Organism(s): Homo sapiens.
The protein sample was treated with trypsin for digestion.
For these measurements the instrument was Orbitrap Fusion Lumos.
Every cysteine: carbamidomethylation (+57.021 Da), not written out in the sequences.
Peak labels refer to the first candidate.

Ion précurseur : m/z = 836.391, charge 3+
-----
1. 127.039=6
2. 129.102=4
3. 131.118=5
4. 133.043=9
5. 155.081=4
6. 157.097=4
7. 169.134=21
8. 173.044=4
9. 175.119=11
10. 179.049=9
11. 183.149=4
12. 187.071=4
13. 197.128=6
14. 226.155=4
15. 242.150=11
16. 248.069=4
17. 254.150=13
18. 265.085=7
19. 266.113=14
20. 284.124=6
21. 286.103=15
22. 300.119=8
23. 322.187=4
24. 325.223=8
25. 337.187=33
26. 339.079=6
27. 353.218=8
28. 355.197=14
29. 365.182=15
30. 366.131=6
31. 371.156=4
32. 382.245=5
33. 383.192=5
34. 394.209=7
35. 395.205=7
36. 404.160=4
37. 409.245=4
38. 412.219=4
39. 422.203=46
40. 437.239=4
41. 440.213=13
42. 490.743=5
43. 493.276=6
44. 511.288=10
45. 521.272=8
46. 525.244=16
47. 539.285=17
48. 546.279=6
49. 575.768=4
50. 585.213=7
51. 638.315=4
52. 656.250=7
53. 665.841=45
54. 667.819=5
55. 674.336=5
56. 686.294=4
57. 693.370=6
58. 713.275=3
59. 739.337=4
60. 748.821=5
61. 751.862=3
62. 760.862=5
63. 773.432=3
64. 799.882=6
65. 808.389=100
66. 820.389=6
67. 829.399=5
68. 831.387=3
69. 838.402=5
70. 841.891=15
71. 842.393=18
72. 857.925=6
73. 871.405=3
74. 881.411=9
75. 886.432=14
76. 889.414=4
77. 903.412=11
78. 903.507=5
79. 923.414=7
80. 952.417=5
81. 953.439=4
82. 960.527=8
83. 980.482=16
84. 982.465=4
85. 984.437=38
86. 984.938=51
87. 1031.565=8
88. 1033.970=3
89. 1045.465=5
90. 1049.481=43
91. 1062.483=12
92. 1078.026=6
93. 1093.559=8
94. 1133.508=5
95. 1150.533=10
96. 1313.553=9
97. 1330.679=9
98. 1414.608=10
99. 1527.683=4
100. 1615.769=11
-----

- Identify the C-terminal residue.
  The residue is arginine (R).

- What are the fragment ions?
  y1 +R 175.119
y2 +F 322.187
y4 +SH 546.279
y5 +Q 674.336
y7 +DY 952.417
y8 +P 1049.481
y8^2 525.244
y9 +T 1150.533
y9^2 575.768
y10 +M(diox) 1313.553
y11 +T 1414.608
y12 +L 1527.683
y19^2 1133.508
b2 +IQ 242.150
b8 881.411
b9 +V 980.482
b9^2 490.743
b10 +L 1093.559

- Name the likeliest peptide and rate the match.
  IQEASHSQVLTM(diox)TPDYQSHFR (confidence 90%)

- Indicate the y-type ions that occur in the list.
  y1, y2, y4, y5, y7, y8, y9, y10, y11, y12 and y19.

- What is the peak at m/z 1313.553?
  The peak at m/z 1313.553 belongs to y10, i.e. the last 10 residues (MTPDYQSHFR), charge 1+.